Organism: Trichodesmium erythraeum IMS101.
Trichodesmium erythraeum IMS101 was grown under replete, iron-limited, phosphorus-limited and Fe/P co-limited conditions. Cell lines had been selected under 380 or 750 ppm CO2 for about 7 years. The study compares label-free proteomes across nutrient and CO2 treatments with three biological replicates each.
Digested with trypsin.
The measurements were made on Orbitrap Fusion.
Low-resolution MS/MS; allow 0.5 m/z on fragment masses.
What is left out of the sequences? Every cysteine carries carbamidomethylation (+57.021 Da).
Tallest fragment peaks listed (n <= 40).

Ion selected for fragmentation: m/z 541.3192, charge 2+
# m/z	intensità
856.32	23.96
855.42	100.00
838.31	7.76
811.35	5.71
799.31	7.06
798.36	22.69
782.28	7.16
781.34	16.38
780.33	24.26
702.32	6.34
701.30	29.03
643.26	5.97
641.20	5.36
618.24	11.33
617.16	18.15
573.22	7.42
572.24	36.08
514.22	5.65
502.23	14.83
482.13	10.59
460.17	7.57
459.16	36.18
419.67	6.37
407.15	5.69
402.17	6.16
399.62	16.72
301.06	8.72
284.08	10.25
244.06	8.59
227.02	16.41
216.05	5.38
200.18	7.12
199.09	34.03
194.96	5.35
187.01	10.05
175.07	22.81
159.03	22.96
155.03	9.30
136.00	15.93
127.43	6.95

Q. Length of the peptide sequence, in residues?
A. Residue count: 10.

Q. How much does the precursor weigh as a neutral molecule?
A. It is 1080.624 Da, since (m/z − 1.00728) × 2 gives that value.

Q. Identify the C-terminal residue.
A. R, arginine.

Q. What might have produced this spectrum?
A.
  LLGPELGNIR [strong]

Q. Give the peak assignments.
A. {"175.07": "y(1)", "199.09": "a(2)", "227.02": "b(2)", "284.08": "b(3)", "399.62": "y(7)^2", "402.17": "y(3)", "459.16": "y(4)", "460.17": "y(4) iso1", "572.24": "y(5)", "573.22": "y(5) iso1", "701.30": "y(6)", "702.32": "y(6) iso1", "780.33": "y(7)-18", "798.36": "y(7)", "799.31": "y(7) iso1", "838.31": "y(8)-17", "855.42": "y(8)", "856.32": "y(8) iso1"}

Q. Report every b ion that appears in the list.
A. b2 and b3.

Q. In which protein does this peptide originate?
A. Glycosyl transferase, group 1 (Tery_1360, Q116A2), residues 34 to 43.

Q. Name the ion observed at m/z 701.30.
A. The peak at m/z 701.30 belongs to y(6), i.e. the last 6 residues (ELGNIR), charge 1+.

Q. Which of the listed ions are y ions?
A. y1, y3, y4, y5, y6, y7 and y8.